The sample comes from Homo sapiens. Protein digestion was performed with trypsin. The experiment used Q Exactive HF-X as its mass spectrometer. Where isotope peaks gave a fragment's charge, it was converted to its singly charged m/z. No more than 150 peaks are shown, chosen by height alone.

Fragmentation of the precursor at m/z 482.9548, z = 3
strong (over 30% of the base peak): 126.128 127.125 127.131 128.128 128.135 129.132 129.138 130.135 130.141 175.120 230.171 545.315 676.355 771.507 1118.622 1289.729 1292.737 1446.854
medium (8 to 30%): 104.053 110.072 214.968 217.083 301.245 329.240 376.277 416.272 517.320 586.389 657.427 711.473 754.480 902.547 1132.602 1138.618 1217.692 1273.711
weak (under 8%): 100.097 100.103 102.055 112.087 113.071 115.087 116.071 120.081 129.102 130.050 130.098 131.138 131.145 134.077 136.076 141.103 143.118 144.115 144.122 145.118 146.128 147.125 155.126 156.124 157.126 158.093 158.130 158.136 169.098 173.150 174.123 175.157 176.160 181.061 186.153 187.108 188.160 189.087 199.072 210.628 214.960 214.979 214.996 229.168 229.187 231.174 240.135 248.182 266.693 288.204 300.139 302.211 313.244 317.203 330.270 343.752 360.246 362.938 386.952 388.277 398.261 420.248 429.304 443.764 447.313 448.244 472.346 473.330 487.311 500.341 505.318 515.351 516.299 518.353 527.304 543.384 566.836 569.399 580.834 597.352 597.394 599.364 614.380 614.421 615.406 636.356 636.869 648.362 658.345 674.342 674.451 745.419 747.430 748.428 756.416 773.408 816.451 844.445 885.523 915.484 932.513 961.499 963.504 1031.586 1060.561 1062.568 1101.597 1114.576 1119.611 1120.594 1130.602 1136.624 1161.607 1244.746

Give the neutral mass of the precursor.
Subtract 1.00728 from the m/z and multiply the result by 3: 1445.843 Da.

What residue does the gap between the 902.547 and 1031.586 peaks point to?
Gap 129.039: glutamate (E), residue mass 129.043.

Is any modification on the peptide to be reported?
Yes, it carries a TMT 6/10/11-plex tag on the N-terminus and a TMT 6/10/11-plex tag on K8.

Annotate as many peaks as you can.
E immonium at 102.055; M immonium at 104.053; R-NH3 immonium at 112.087; tag reporter at 126.128; tag reporter at 127.125; tag reporter at 127.131; tag reporter at 128.128; tag reporter at 128.135; tag reporter at 129.132; tag reporter at 129.138; tag reporter at 130.135; tag reporter at 130.141; tag reporter at 131.138; tag reporter at 131.145; int(PA-CO) at 141.103; y1-NH3 at 158.093; int(PA) at 169.098; y1 at 175.120; int(SE-CO) at 189.087; int(SE-H2O) at 199.072; int(SE) at 217.083; cleaved tag at 230.171; cleaved tag M+1 at 231.174; int(PAA) at 240.135; y2(2+) at 266.693; int(MPA) at 300.139; a1 at 301.245; y3(2+) at 302.211; b1 at 329.240; a2 at 388.277; b2-H2O at 398.261; b2 at 416.272; int(AK[+229.1629]) at 429.304; int(AAK[+229.1629]) at 500.341; y2-NH3 at 515.351; y7(2+) at 516.299; a3 at 517.320; b3-H2O at 527.304; b3 at 545.315; y3-NH3 at 586.389; int(PAAK[+229.1629]) at 597.394; b8(2+) at 636.869; a4 at 648.362; y4-NH3 at 657.427; b4-H2O at 658.345; y4 at 674.451; b4 at 676.355; a5 at 745.419; y5-NH3 at 754.480; y5 at 771.507; b5 at 773.408; a6 at 816.451; b6 at 844.445; y6-NH3 at 885.523; y6 at 902.547; b7 at 915.484; y7 at 1031.586; y8-NH3 at 1101.597; y8 at 1118.622; p at 1446.854

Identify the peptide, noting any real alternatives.
[+229.1629]-VSEMPAAK[+229.1629]R (99%)

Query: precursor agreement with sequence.
From the calculated m/z, 482.9549, an error of -0.3 ppm follows.

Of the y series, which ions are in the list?
y1, y2, y3, y4, y5, y6, y7 and y8.

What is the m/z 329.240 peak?
That peak, m/z 329.240, is b1: the first residue (V), charge 1+.